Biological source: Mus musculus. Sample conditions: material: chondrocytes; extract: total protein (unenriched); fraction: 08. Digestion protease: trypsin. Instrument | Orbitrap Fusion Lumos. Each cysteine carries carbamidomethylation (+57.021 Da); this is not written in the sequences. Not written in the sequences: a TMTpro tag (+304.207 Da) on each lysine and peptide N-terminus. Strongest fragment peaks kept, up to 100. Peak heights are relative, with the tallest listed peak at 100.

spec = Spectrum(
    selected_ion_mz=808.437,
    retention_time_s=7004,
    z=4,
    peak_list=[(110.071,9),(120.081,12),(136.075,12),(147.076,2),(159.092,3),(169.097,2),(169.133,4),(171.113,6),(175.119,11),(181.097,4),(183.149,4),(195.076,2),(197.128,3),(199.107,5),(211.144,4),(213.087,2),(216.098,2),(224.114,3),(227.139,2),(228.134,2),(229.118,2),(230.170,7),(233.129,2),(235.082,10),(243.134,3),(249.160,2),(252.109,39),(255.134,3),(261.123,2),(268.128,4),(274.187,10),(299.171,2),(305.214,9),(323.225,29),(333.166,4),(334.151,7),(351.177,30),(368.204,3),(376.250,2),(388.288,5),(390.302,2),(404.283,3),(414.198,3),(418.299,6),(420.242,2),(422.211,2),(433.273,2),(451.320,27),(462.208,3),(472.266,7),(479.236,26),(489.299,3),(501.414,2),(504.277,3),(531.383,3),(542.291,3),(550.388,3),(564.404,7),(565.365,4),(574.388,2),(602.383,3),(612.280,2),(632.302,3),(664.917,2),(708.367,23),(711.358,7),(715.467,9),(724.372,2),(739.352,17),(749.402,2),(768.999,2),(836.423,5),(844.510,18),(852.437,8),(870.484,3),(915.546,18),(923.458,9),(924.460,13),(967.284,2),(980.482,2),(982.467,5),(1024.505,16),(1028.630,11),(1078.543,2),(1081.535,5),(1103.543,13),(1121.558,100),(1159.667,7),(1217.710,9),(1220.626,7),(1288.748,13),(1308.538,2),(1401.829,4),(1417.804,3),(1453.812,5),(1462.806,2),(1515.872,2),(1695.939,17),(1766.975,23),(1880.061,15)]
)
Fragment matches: 175.119 y1; 274.187 y2; 504.277 y4; 708.367 y6; 836.423 y7; 923.458 y8; 1024.505 y9; 1121.558 y10; 1220.626 y11; 1453.812 b10; 1695.939 b12; 1766.975 b13; 1880.061 b14; 1103.543 y10-H2O; 724.372 y13-NH3++; 414.198 internal PTSQ; 110.071 immonium H; 120.081 immonium F; 136.075 immonium Y; 305.214 whole tag
Match: NHVQPYIPSILEALMVPTSQGFTEVR
Match confidence: very high
Alternatives: none
Modified residues: only the fixed ones
Matched intensity: 38%
From protein: Protein Niban 2 (Niban2, Q8R1F1)
Organism: Mus musculus
Precursor neutral mass: 3229.719 Da
Order not shown by the fragments: N1-I10, L11-E12, G21-F22, T23-E24